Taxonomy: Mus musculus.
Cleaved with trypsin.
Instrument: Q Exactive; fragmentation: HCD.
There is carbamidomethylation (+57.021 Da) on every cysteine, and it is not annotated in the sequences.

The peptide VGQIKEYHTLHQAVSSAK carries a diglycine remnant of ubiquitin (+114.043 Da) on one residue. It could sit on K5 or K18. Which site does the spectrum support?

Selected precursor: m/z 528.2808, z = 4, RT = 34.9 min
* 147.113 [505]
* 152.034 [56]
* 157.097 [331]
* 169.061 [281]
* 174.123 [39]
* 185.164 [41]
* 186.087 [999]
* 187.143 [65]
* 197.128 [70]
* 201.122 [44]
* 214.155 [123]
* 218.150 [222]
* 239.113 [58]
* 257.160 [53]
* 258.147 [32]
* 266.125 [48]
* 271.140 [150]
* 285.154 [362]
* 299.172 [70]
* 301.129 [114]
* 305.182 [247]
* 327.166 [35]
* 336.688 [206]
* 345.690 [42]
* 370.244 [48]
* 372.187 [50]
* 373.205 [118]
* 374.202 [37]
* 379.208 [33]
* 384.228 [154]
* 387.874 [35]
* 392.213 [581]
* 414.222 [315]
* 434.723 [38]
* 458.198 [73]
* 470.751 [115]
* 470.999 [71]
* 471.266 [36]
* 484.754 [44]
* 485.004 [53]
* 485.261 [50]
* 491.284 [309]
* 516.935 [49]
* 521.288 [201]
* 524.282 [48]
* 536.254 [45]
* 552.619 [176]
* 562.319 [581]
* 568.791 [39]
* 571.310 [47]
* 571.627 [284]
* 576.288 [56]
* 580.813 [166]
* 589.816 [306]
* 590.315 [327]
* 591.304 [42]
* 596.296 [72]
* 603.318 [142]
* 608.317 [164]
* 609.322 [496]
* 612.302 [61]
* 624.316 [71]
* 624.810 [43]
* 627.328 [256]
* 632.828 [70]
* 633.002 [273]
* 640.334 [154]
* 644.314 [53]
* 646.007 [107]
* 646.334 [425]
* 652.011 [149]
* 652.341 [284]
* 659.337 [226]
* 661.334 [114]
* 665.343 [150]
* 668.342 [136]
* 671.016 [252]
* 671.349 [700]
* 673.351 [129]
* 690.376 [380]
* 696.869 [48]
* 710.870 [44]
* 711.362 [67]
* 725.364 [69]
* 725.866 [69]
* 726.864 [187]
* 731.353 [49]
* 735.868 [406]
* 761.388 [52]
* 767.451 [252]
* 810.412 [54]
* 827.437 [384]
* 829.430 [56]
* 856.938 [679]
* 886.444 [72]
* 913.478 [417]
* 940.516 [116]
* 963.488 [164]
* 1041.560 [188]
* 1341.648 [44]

Assigned site K5: VGQIK[GG]EYHTLHQAVSSAK. K5, not K18, is consistent with y4+ at 392.213, y6+ at 562.319 and y12++ at 671.349.

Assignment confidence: 99%
Identified fragments: y1+ (147.11), b2+ (157.10), int. GQ (186.09), y2-NH3+ (201.12), y2+ (218.15), int. HT (239.11), a3+ (257.16), int. HQ (266.13), b3+ (285.15), int. GQI (299.17), int. YH (301.13), y3+ (305.18), y7-H2O++ (336.69), y7++ (345.69), int. K[GG]E (372.19), y4-H2O+ (374.20), int. LHQ (379.21), y4+ (392.21), y8++ (414.22), y5+ (491.28), b12+++ (516.94), y10++ (521.29), y6+ (562.32), y14+++ (571.63), y11-H2O++ (580.81), y11++ (589.82), y11++ M+1 (590.32), y15+++ (609.32), y16+++ (652.01), y16+++ M+1 (652.34), y17+++ (671.02), y12++ (671.35), y7-NH3+ (673.35), y7+ (690.38), b11++ (710.87), y13-H2O++ (726.86), y13++ (735.87), b13++ (810.41), y8+ (827.44), y14++ (856.94), y15++ (913.48), y9+ (940.52), y10+ (1041.56)